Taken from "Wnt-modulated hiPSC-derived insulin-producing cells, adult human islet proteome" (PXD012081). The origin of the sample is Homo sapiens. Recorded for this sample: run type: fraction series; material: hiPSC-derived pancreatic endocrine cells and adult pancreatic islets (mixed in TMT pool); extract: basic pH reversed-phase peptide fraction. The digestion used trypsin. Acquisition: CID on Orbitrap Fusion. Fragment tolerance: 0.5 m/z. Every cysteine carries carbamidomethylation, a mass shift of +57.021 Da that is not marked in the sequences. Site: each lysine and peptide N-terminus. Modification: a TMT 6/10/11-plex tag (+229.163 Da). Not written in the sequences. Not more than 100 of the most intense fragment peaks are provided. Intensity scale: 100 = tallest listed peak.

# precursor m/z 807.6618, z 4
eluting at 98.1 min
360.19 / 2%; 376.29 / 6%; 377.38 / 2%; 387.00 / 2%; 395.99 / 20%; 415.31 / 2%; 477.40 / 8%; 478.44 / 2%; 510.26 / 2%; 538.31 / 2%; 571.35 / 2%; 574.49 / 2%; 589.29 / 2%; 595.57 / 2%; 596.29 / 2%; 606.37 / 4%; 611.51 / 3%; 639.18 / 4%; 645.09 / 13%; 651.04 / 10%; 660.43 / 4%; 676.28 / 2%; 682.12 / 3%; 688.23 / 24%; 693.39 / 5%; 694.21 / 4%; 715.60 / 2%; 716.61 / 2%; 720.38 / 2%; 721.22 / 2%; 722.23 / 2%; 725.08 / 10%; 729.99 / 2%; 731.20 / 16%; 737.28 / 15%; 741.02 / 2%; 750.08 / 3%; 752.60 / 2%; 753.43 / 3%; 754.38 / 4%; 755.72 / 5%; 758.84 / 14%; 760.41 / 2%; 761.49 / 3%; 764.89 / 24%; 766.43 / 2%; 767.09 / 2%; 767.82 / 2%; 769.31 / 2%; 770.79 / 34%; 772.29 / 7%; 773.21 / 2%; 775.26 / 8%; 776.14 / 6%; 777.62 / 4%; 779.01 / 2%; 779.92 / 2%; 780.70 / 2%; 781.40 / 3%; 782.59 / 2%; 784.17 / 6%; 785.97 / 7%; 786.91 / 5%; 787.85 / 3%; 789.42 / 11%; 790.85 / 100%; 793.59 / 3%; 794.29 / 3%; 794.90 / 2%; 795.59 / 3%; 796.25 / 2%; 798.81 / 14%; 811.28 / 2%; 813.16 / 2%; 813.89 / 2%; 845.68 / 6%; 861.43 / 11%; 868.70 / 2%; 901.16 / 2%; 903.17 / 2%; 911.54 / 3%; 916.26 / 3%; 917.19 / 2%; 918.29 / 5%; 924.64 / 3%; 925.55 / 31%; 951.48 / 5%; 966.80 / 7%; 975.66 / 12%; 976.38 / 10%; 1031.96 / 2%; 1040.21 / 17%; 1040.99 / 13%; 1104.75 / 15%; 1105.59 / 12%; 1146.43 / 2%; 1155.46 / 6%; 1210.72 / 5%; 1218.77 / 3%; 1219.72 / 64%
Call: KPFMLDEEGDTQTEETQPSETK
ID confidence: very high, 99%
Alternative assignments: none in contention
Modified residues: only the fixed ones | Calculated monoisotopic mass: 3226.6160 Da | Explained intensity: 24% | Cleavages seen: 9 of 21 | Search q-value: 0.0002 | From protein: Eukaryotic translation initiation factor 2 subunit 2 (EIF2S2, P20042) | Protein positions: 21-42 | Protein's organism: Homo sapiens | Observed mass: 3226.618 Da | Residues the ladder does not order: K1-E8, G9-T11, E14-Q17
Peaks accounted for: 1219.72: b17++ | 925.55: b12++ | 395.99: y5++ | 861.43: b11++ | 725.08: b8++ | 976.38: b13++ | 477.40: y2 | 376.29: y1 | 693.39: y4 | 606.37: y3 | 377.38: y1 isotope | 478.44: y2 isotope